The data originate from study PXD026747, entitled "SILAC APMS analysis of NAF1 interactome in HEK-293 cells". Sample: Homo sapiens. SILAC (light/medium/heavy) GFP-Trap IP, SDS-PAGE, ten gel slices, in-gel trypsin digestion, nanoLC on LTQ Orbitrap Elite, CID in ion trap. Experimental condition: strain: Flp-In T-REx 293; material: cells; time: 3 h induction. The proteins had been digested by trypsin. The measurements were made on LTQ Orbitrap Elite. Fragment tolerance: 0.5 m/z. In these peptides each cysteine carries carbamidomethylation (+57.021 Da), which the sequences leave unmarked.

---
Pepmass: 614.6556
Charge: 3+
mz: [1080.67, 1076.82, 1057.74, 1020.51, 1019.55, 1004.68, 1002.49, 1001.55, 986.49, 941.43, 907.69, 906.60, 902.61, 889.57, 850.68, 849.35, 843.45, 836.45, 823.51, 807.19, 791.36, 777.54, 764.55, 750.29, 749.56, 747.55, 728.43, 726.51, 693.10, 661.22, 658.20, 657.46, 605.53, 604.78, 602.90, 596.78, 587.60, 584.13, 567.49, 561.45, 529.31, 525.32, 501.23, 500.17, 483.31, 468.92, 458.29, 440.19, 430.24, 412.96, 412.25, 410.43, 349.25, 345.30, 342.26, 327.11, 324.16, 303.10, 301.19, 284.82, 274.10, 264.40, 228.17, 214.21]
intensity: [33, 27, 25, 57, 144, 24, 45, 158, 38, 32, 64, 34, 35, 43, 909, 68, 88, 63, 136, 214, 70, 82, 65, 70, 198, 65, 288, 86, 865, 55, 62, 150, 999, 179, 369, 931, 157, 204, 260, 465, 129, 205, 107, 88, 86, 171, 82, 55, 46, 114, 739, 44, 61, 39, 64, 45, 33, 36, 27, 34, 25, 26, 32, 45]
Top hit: AASDIAM(+15.99)TELPPTHPIR(+6.02)
Probability: 0.99
Not ruled out: none close
Mods: oxidation on M7 and a heavy SILAC label on R17 | Elemental formula: C73[13C]6H130N22O26S | Monoisotopic mass: 1840.9449 Da | Matched intensity: 49% | Bonds covered: 9 of 16 | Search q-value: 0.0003 | Residues whose order the peaks leave open: P11-R17
Labelled peaks:
m/z 327.11: b4-H2O
m/z 345.30: b4
m/z 412.25: y7(2+)
m/z 440.19: b5-H2O
m/z 458.29: b5
m/z 468.92: y8(2+)
m/z 500.17: y13(3+)
m/z 501.23: b10-H2O(2+) or a6
m/z 529.31: b6
m/z 567.49: y15(3+)
m/z 584.13: y10(2+)
m/z 657.46: y11(2+)
m/z 693.10: y12(2+)
m/z 726.51: y6 or b14(2+)
m/z 749.56: y13(2+)
m/z 777.54: b8
m/z 807.19: y14(2+)
m/z 823.51: y7
m/z 850.68: y15(2+)
m/z 906.60: b9
m/z 1001.55: b10-H2O
m/z 1002.49: b10-H2O M+1
m/z 1019.55: b10
m/z 1020.51: b10 M+1